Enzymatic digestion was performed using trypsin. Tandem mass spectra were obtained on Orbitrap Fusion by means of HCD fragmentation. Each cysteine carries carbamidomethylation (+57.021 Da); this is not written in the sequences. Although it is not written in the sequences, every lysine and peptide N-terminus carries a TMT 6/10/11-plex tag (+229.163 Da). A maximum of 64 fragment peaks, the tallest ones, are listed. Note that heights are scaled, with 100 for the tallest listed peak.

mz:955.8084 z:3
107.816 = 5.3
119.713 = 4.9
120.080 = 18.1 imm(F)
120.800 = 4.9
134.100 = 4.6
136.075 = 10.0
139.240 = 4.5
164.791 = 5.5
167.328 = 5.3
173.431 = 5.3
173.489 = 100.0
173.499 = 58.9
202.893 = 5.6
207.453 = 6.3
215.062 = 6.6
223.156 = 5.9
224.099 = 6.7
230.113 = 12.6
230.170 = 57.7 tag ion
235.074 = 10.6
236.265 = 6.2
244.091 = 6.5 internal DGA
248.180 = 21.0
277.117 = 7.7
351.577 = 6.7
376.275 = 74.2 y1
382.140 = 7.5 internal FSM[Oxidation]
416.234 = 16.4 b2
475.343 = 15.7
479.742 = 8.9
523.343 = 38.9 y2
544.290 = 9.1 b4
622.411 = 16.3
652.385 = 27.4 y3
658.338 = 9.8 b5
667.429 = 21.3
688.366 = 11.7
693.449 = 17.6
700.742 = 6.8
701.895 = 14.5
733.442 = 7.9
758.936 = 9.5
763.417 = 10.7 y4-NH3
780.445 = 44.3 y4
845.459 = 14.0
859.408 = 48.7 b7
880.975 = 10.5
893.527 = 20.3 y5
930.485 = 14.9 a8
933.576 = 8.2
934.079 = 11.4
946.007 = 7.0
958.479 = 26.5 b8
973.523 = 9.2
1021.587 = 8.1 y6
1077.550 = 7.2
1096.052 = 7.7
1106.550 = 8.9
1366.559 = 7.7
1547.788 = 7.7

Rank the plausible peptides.
ADGANSNVFSM[Oxidation]FEQTQIQEFK
Certainty: secure
Alternatives: none

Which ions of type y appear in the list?
y1, y2, y3, y4, y5 and y6.